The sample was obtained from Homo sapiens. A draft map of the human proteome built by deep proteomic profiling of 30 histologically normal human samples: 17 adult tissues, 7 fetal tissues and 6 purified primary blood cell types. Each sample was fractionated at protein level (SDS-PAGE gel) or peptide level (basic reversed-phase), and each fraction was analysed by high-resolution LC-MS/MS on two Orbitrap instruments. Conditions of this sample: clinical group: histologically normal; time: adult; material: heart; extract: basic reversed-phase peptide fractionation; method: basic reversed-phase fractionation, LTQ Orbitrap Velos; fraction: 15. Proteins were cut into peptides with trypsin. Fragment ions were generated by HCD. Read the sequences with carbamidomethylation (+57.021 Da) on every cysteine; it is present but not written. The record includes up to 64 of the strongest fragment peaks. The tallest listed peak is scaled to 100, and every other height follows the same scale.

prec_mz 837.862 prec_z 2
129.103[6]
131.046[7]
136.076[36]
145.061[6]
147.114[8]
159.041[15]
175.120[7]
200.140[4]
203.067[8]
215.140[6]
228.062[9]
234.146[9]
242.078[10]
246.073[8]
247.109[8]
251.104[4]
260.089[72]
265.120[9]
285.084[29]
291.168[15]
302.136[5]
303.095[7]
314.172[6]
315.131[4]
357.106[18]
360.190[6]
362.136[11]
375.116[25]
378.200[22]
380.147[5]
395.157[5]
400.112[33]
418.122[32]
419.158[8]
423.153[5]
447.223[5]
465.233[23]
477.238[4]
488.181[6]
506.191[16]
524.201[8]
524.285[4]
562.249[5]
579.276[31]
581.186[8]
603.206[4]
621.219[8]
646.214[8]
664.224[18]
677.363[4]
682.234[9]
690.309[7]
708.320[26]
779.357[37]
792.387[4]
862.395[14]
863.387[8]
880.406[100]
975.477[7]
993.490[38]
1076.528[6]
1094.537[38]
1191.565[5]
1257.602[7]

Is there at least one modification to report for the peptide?
Yes, it has carbamylation on the N-terminus.

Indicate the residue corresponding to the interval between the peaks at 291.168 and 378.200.
The peaks are 87.032 apart, matching serine (S) with residue mass 87.032.

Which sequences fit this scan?
(+43.01)-DSGDYTITAENSSGSK - 0.99

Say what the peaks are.
129.10  y1-18
131.05  a1
136.08  Y immonium
145.06  internal-SG
147.11  y1
159.04  b1
215.14  internal-TI
228.06  b2-18
234.15  y2
242.08  internal-SGD-18
246.07  b2
247.11  internal-YT-18
260.09  internal-SGD
265.12  internal-YT
285.08  b3-18
291.17  y3
302.14  internal-TAE
303.10  b3
315.13  internal-AEN
360.19  y4-18
362.14  internal-DYT-18
378.20  y4
380.15  internal-DYT
400.11  b4-18
418.12  b4
423.15  internal-SGDY
447.22  y5-18
465.23  y5
562.25  y6-17
579.28  y6
581.19  b5
664.22  b6-18
682.23  b6
690.31  y7-18
708.32  y7
779.36  y8
862.40  y9-18
880.41  y9
975.48  y10-18
993.49  y10
1076.53  y11-18
1094.54  y11
1257.60  y12

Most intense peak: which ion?
m/z 880.406 is identified as y9, representing the last 9 residues (TAENSSGSK), charge 1+.

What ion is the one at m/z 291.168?
The peak at m/z 291.168 comes from y3, that is, the last 3 residues (GSK), charge 1+.